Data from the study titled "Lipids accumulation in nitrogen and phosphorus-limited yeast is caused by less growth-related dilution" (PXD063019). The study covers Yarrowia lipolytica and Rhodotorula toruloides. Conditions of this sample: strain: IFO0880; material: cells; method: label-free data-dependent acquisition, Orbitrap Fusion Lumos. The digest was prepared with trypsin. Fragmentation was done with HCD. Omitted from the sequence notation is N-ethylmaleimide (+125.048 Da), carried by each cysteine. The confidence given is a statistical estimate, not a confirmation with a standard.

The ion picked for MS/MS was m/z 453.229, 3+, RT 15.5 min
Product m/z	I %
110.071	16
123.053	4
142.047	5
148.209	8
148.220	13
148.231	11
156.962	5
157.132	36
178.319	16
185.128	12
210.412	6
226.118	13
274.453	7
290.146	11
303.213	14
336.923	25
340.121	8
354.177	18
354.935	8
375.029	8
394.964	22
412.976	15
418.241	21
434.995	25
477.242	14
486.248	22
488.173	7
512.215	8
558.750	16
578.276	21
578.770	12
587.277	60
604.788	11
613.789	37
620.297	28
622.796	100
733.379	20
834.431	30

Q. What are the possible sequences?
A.
#1 LASDHTLSDDRK | 99%

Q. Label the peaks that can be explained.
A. 622.796 y11(2+) | 587.277 y10(2+) | 613.789 y11-H2O(2+) | 157.132 a2 | 834.431 y7 | 620.297 y5 | 486.248 y8(2+) | 418.241 y3 | 578.276 y10-H2O(2+) | 733.379 y6 | 110.071 imm. H | 303.213 y2 | 477.242 y8-H2O(2+) | 185.128 b2 | 340.121 int(SDH)

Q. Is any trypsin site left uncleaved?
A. Missed after R11; count 1.